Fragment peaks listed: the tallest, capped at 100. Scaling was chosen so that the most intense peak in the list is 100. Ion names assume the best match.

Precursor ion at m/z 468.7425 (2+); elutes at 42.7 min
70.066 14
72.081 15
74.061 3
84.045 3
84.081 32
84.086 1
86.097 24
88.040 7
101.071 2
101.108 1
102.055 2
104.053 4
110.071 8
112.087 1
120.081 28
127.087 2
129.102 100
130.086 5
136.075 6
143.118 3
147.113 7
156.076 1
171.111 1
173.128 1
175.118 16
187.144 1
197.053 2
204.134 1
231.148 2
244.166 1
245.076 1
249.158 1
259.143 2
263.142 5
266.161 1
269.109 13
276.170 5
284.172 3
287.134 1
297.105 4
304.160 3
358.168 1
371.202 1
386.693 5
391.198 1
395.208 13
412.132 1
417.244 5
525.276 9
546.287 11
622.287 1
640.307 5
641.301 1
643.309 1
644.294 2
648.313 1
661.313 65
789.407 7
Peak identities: 175.118 = y1; 304.160 = y2; 417.244 = y3; 546.287 = y4; 661.313 = y5; 789.407 = y6; 395.208 = y6 2+; 276.170 = b2; 391.198 = b3; 287.134 = y2-NH3; 643.309 = y5-H2O; 386.693 = y6-NH3 2+; 259.143 = b2-NH3; 245.076 = int. DE; 84.045 = immonium E-H2O; 84.081 = immonium K-NH3; 86.097 = immonium L/I; 88.040 = immonium D; 101.108 = immonium K; 102.055 = immonium E; 112.087 = immonium R-NH3; 120.081 = immonium F
Peptide: FKDELER, 99%
Elemental formula: C41H65N11O14
Calculated monoisotopic mass: 935.4712 Da
Error: -0.9 ppm
Intensity explained: 51%
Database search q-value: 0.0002
Taxon: Saccharomyces cerevisiae
Stretches of unproven order: none

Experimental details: This one is from Saccharomyces cerevisiae. Conditions of this sample: material: whole cell lysate, affinity pulldown eluate; medium: YPD; time: mid-exponential phase. Digestion protease: trypsin. Instrument = Q Exactive.